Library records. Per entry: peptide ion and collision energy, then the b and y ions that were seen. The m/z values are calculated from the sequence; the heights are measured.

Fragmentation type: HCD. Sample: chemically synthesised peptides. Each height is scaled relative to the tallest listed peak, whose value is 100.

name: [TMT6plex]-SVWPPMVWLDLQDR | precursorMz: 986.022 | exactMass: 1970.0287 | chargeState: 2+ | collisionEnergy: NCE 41
175.119 | 39 y1; 290.146 | 4 y2;
317.202 | 100 b1; 416.271 | 87 b2;
418.204 | 5 y3; 531.289 | 61 y4;
602.350 | 34 b3; 646.315 | 9 y5;
685.350 | 2 y11++; 699.403 | 2 b4;
759.400 | 6 y6; 927.496 | 7 b6;
945.479 | 8 y7; 1026.564 | 4 b7;
1044.547 | 6 y8; 1175.588 | 3 y9;
1272.641 | 12 y10; 1369.693 | 20 y11;
1555.773 | 3 y12; 1654.841 | 1 y13

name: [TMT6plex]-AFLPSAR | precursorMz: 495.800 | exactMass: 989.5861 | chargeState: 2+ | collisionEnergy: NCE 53
175.119 | 59 y1; 246.156 | 7 y2;
301.207 | 98 b1; 333.188 | 3 y3;
430.241 | 16 y4; 448.276 | 100 b2;
543.325 | 3 y5; 561.360 | 27 b3;
690.393 | 2 y6

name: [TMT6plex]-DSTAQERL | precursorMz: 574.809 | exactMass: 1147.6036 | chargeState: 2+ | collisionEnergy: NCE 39
132.102 | 9 y1; 288.203 | 55 y2;
345.197 | 73 b1; 432.229 | 27 b2;
509.262 | 64 b7++; 533.277 | 73 b3;
545.304 | 18 y4; 604.314 | 100 b4;
616.341 | 9 y5; 732.373 | 55 b5;
804.421 | 64 y7; 861.415 | 36 b6

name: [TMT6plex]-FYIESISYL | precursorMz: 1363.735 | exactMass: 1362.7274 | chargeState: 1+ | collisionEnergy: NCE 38
377.239 | 94 b1; 540.302 | 100 b2;
653.386 | 35 b3; 782.429 | 60 b4;
869.461 | 37 b5; 982.545 | 5 b6;
1069.577 | 4 b7

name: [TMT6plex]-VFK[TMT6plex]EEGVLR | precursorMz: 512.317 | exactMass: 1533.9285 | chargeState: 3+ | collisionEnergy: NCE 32
175.119 | 57 y1; 288.203 | 3 y2;
329.239 | 17 b1; 417.286 | 7 b3++;
444.293 | 20 y4; 476.307 | 5 b2;
481.807 | 18 b4++; 530.322 | 6 y7++;
546.329 | 26 b5++; 573.336 | 17 y5;
574.839 | 68 b6++; 603.856 | 40 y8++;
624.374 | 100 b7++; 680.916 | 64 b8++;
702.378 | 7 y6; 1148.672 | 2 b6;
1206.704 | 3 y8

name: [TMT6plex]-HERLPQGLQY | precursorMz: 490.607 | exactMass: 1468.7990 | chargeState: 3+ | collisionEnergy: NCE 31
182.081 | 24 y1; 310.140 | 1 y2;
326.690 | 2 b3++; 367.229 | 2 b1;
383.232 | 3 b4++; 431.758 | 1 b5++;
495.788 | 15 b6++; 524.298 | 100 b7++;
580.841 | 63 b8++; 644.870 | 43 b9++;
765.457 | 2 b4; 1047.590 | 6 b7;
1160.674 | 5 b8

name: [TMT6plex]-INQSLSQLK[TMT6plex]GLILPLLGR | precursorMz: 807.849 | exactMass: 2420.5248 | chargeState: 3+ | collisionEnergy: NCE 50
175.119 | 100 y1; 232.140 | 33 y2;
343.254 | 86 b1; 345.224 | 21 y3;
457.297 | 66 b2; 458.309 | 16 y4;
555.361 | 78 y5; 585.356 | 69 b3;
668.445 | 27 y6; 672.388 | 87 b4;
711.492 | 5 y11++; 735.956 | 16 b9++;
764.467 | 35 b10++; 781.529 | 17 y7;
785.472 | 35 b5; 821.009 | 14 b11++;
872.504 | 38 b6; 894.614 | 8 y8;
951.635 | 34 y9; 1000.562 | 37 b7;
1113.646 | 17 b8; 1308.893 | 6 y10

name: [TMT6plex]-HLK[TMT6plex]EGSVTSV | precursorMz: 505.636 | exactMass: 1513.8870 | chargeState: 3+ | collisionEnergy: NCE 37
118.086 | 21 y1; 205.118 | 43 y2;
367.229 | 14 b1; 419.289 | 10 b3++;
483.810 | 12 b4++; 512.321 | 19 b5++;
555.837 | 100 b6++; 605.371 | 40 b7++;
655.895 | 21 b8++; 699.411 | 4 b9++

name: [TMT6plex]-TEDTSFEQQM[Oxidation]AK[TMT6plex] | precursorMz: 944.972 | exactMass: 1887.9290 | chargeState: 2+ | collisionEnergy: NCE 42
331.218 | 28 b1; 376.276 | 48 y1;
447.313 | 38 y2; 460.260 | 26 b2;
575.287 | 100 b3; 594.348 | 1 y3;
676.335 | 22 b4; 763.367 | 28 b5;
910.436 | 20 b6; 1039.478 | 31 b7;
1167.537 | 19 b8; 1295.595 | 7 b9

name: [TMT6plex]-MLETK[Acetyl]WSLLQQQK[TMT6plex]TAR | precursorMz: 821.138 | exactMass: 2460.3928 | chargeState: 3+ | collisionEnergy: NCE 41
175.119 | 65 y1; 246.156 | 14 y2;
347.204 | 17 y3; 361.211 | 100 b1;
416.764 | 6 y5++; 474.295 | 51 b2;
530.789 | 16 b6++; 544.822 | 8 y7++;
574.305 | 7 b7++; 601.364 | 16 y8++;
603.337 | 73 b3; 657.906 | 7 y9++;
701.422 | 19 y10++; 704.385 | 42 b4;
794.462 | 7 y11++; 832.520 | 19 y5;
874.491 | 97 b5; 960.579 | 15 y6;
1060.570 | 17 b6; 1088.637 | 37 y7;
1147.602 | 24 b7; 1201.721 | 25 y8;
1314.806 | 16 y9; 1401.838 | 24 y10;
1587.917 | 10 y11